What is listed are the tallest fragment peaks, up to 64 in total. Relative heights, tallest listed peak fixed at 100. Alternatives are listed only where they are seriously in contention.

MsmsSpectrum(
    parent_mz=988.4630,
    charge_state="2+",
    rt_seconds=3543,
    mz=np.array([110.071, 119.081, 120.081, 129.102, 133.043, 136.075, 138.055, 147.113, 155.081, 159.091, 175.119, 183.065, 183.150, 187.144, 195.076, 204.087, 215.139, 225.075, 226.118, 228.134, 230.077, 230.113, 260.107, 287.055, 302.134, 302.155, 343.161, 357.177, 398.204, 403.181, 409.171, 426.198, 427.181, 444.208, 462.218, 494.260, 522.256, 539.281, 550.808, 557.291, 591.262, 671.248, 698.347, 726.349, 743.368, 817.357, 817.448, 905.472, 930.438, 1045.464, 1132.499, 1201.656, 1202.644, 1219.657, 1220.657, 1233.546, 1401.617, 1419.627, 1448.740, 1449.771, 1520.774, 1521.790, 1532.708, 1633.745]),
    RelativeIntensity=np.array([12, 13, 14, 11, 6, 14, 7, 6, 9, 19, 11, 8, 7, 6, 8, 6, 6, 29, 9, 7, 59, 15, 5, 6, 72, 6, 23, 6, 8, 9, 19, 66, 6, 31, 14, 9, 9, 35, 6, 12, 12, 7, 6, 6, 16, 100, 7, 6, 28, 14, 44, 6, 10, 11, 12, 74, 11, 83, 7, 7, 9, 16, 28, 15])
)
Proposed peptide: DNLTLWTSDLPEEGEEK, very strong, 99%
Mods: none | Formula: C85H130N20O34 | Monoisotopic mass: 1974.9058 Da | Matched intensity: 64% | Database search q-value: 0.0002 | Measured neutral mass: 1974.911 Da | Residues the ladder does not order: D1-N2, P11-E12, G14-E16
Labelled peaks:
* 129.10 = y1-H2O
* 147.11 = y1
* 159.09 = W immonium
* 187.14 = int(LT-CO)
* 215.14 = int(LT)
* 228.13 = int(NL)
* 230.08 = b2
* 343.16 = b3
* 426.20 = b4-H2O
* 427.18 = b4-NH3
* 444.21 = b4
* 462.22 = y4
* 539.28 = b5-H2O
* 557.29 = b5
* 591.26 = y5
* 671.25 = int(PEEGEE)
* 726.35 = b6-NH3
* 743.37 = b6
* 817.36 = y7
* 930.44 = y8
* 1045.46 = y9
* 1132.50 = y10
* 1233.55 = y11
* 1401.62 = y12-H2O
* 1419.63 = y12
* 1532.71 = y13
* 1633.75 = y14

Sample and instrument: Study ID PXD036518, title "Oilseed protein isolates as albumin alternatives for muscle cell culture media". The study tests bulk oilseed protein isolates from rapeseed, cottonseed and soybean as cheap replacements for recombinant albumin in serum-free media for bovine muscle stem cells. The isolates were characterized by shotgun proteomics to relate their protein composition to their function in culture. Protease used: trypsin. Recorded with HCD fragmentation (instrument: Orbitrap Exploris 480).